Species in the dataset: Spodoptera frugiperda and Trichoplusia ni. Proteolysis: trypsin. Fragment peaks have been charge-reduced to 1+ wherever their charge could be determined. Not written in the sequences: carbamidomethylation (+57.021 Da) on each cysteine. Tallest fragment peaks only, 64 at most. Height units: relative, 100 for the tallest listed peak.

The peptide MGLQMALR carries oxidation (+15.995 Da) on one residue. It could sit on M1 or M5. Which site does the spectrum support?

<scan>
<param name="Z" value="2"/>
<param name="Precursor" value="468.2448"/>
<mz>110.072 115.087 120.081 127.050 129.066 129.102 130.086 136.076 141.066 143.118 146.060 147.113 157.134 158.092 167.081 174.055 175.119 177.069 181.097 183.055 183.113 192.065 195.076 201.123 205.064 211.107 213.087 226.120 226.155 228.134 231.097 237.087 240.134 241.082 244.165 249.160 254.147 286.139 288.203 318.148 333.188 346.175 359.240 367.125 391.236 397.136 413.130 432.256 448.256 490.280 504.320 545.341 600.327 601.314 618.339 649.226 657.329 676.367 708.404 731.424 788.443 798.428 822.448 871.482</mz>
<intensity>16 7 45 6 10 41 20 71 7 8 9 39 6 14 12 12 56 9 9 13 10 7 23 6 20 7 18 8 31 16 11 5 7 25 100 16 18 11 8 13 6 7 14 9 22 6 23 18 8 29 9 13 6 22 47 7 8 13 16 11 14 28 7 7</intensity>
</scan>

The position is M1, as in M[Oxidation]GLQMALR. b2 at 205.064, y4 at 490.280 and y5 at 618.339: consistent with M1, not with M5.

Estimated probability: 85%
Other contenders: M[Oxidation]GIQMALR (confidence 15%)
What each peak is (first sequence):
175.119: y1
618.339: y5
490.280: y4
601.314: y5-17
205.064: b2
359.240: y3
158.092: y1-17
788.443: y7
318.148: b3
731.424: y6
177.069: a2
288.203: y2
141.066: b2-64